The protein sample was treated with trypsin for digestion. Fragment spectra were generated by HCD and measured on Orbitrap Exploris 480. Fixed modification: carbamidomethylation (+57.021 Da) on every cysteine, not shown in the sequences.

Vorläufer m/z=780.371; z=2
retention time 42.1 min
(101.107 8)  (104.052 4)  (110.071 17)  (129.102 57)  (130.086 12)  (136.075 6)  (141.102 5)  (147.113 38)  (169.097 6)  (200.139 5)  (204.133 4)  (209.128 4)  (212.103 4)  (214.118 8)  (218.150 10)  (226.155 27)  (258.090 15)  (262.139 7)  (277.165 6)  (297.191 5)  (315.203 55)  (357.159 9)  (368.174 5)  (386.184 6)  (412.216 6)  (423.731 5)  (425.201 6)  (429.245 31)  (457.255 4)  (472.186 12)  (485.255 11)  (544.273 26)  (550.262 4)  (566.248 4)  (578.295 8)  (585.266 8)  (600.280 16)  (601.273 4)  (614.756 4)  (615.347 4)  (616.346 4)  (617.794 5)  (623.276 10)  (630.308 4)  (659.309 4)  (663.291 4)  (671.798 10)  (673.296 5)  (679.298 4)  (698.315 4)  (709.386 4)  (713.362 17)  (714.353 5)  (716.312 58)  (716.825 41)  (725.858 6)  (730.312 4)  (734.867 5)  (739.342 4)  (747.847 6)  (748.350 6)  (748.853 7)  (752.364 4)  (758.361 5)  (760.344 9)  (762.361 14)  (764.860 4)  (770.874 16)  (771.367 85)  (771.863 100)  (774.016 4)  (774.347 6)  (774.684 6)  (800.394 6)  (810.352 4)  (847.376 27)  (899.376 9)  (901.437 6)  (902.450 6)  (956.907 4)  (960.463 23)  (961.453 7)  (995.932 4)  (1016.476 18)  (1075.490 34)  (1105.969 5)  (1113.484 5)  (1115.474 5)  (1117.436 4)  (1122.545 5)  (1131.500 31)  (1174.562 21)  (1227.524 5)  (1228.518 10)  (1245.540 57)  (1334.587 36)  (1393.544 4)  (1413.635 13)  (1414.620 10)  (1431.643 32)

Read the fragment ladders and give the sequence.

At charge 2+, a precursor m/z of 780.371 gives a neutral mass of 1558.727 Da.

Beginning at water plus a proton (19.018), read the y ions from the C-terminus:
y1 147.113: +128.095 = K
y2 218.150: +71.037 = A
y3 315.203: +97.053 = P
y4 429.245: +114.042 = N
y5 544.273: +115.028 = D
y6 659.309: +115.036 = D
y7 760.344: +101.035 = T
y8 847.376: +87.032 = S
y9 960.463: +113.087 = L/I
y10 1075.490: +115.027 = D
y11 1174.562: +99.072 = V
y12 1334.587: +160.025 = C(+57.02)
y13 1431.643: +97.056 = P
What remains between the final y ion and the whole peptide (MH+)? 128.09 = K

Beginning at a proton (1.007), read the b ions from the N-terminus:
b2 226.155: +225.148 = possibly K + P (order not shown)
b3 386.184: +160.029 = C(+57.02)
b4 485.255: +99.071 = V
b5 600.280: +115.025 = D
b6 713.362: +113.082 = L/I
b7 800.394: +87.032 = S
b8 901.437: +101.043 = T
b9 1016.476: +115.039 = D
b10 1131.500: +115.024 = D
b11 1245.540: +114.040 = N
b13 1413.635: +168.095 = possibly A + P (order not shown)
End of the b ladder to MH+ - H2O: 128.09 = K

The peptide KPCVDISTDDNPAK is the match, with a theoretical mass of 1558.730 Da. These steps cannot tell L from I.

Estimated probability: 0.99
Peak annotations:
101.107 → a1
129.102 → y1-H2O
130.086 → y1-NH3
141.102 → internal PA-CO
147.113 → y1
169.097 → internal PA
200.139 → y2-H2O
209.128 → b2-NH3
212.103 → internal NP
218.150 → y2
226.155 → b2
258.090 → internal PC
297.191 → y3-H2O
315.203 → y3
357.159 → internal PCV
368.174 → b3-H2O
386.184 → b3
412.216 → y4-NH3
429.245 → y4
457.255 → a4
472.186 → internal PCVD
485.255 → b4
544.273 → y5
566.248 → b10²⁺
585.266 → internal PCVDI
600.280 → b5
614.756 → b11-NH3²⁺
623.276 → b11²⁺
659.309 → y6
663.291 → b12-NH3²⁺
671.798 → b12²⁺
698.315 → b13-H2O²⁺
713.362 → b6
716.312 → y13²⁺
760.344 → y7
771.367 → precursor-H2O²⁺
771.863 → precursor-NH3²⁺
800.394 → b7
847.376 → y8
901.437 → b8
960.463 → y9
1016.476 → b9
1075.490 → y10
1113.484 → b10-H2O
1131.500 → b10
1174.562 → y11
1227.524 → b11-H2O
1228.518 → b11-NH3
1245.540 → b11
1334.587 → y12
1413.635 → b13
1414.620 → y13-NH3
1431.643 → y13